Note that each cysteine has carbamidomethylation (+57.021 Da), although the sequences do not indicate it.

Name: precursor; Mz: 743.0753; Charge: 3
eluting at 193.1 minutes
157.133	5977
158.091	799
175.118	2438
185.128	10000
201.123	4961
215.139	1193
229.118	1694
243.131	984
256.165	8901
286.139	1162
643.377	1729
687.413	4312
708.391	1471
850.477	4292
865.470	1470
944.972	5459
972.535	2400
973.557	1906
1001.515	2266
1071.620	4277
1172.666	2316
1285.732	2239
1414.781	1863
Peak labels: 175.118 y1; 972.535 y8; 1071.620 y9; 1172.666 y10; 1285.732 y11; 643.377 y11^2+; 1414.781 y12; 865.470 y15^2+; 185.128 b2; 256.165 b3; 158.091 y1-NH3; 157.133 a2; 201.123 int(TV); 215.139 int(LT); 229.118 int(EV)
Best hit: LAALESEVELTVAEIKEINR
Posterior probability: 0.90
Calculated mass: 2226.2107 Da
Precursor error: -3.0 ppm
Explained intensity: 71%
Bonds covered: 9 of 19
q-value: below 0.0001
Taxon: Pseudomonas aeruginosa
Stretches of unproven order: L1-A2, L4-E5, S6-V8, A13-N19

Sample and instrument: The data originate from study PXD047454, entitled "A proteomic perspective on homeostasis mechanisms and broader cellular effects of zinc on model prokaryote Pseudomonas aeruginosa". The origin of the sample is Pseudomonas aeruginosa PAO1. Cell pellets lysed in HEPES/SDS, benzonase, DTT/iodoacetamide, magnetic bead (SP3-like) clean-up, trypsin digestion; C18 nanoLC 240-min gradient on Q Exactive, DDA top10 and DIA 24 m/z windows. Experimental condition: material: cells; medium: M9 minimal medium; time: 16 h (mid-log phase). Enzymatic digestion was performed using trypsin. The spectra were recorded on Q Exactive.